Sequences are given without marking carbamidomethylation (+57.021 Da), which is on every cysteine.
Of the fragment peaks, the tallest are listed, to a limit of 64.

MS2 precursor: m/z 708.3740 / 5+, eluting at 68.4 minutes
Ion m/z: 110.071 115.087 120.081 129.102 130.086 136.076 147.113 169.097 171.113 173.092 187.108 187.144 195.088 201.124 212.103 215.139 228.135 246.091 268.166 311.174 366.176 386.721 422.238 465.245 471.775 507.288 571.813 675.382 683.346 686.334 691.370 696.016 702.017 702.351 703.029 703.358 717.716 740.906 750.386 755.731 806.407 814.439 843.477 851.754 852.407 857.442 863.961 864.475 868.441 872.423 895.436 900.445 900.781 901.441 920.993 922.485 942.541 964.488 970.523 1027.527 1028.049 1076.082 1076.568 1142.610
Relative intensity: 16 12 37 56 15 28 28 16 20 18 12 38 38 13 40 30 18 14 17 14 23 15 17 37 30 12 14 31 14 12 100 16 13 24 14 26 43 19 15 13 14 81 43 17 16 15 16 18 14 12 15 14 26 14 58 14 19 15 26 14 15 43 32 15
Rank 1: DLHVPIPAVAEMNPNVNVFVPPRDGFSGPAPRK
Match probability: 99%
Other contenders: none in contention
Mods: none; Theoretical neutral mass: 3536.8351 Da; Share of listed intensity explained: 61%; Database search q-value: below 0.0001; From protein: Immunoglobulin heavy constant mu (Ighm, P01872); Protein positions: 98-130; Observed mass: 3536.834 Da
Peaks accounted for:
- 110.071: imm. H
- 120.081: imm. F
- 129.102: y1-H2O
- 130.086: y1-NH3
- 147.113: y1
- 169.097: internal-PA
- 171.113: internal-AV
- 201.124: a2
- 212.103: internal-NP
- 246.091: internal-MN
- 268.166: internal-PAV
- 311.174: internal-PNV
- 366.176: b3
- 386.721: b7 2+
- 422.238: b8 2+
- 465.245: b4
- 471.775: b9 2+
- 507.288: b10 2+
- 571.813: b11 2+
- 675.382: b6
- 691.370: y13 2+
- 717.716: y20 3+
- 740.906: y14 2+
- 755.731: y21 3+
- 814.439: y15 2+
- 843.477: b8
- 863.961: y16 2+
- 920.993: y17 2+
- 942.541: b9
- 970.523: y18 2+
- 1076.082: y20 2+
- 1142.610: b11

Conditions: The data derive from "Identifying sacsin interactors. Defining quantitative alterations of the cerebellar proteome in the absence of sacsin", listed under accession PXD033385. The study's record names Homo sapiens and Mus musculus. Sample details: strain: C57BL/6; material: cerebellum; genotype: wild type; extract: whole tissue lysate (8 M urea); method: Orbitrap Exploris 480. Peptides were produced with trypsin as the protease. Tandem mass spectra were obtained by HCD.